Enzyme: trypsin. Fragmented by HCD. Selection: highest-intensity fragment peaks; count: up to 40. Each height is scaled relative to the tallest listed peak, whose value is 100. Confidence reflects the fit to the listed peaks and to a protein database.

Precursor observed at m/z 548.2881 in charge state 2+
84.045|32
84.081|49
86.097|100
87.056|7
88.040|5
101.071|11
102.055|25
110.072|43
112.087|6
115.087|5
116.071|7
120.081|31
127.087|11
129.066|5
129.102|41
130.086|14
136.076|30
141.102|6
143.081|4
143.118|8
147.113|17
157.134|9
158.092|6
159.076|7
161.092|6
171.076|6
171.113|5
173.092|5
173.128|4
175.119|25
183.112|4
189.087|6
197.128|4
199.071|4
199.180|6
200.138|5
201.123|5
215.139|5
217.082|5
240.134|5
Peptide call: TSEAIGYGAVK - low, 60%
Peak assignments: 86.097 (imm(L/I)), 84.081 (imm(K-17)), 129.102 (y1-18), 84.045 (imm(E-18)), 136.076 (imm(Y)), 102.055 (imm(E)), 147.113 (y1), 130.086 (y1-17), 189.087 (b2), 161.092 (a2), 171.076 (b2-18)